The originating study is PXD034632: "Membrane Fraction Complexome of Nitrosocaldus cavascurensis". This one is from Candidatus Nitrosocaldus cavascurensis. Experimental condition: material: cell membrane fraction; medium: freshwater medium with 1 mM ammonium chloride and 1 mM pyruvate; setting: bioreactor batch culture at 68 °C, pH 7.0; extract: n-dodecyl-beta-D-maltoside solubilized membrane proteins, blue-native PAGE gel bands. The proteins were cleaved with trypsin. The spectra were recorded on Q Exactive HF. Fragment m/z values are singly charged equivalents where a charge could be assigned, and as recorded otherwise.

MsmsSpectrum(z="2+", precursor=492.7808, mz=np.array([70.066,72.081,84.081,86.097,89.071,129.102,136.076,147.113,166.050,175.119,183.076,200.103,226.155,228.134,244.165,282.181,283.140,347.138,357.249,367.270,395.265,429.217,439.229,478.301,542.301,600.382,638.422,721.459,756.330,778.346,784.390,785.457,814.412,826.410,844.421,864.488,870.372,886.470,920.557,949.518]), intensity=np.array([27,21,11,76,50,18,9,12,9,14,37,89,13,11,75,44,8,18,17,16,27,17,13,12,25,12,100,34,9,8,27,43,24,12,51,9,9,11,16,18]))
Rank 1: AQM[+15.9949]PALLPK - very strong
Mods: oxidation on M3
Precursor neutral mass: 983.547 Da
Assigned peaks: 638.42 -> y6 | 200.10 -> b2 | 86.10 -> immonium L/I | 244.17 -> y2 | 282.18 -> int(PAL) | 785.46 -> y7 | 183.08 -> b2-NH3 | 721.46 -> y7-CH4SO | 70.07 -> immonium P | 395.27 -> int(PALL) | 347.14 -> b3 | 129.10 -> y1-H2O | 357.25 -> y3 | 429.22 -> int(M[+15.9949]PAL) | 226.16 -> y2-H2O | 147.11 -> y1 | 84.08 -> immonium K-NH3 | 283.14 -> b3-CH4SO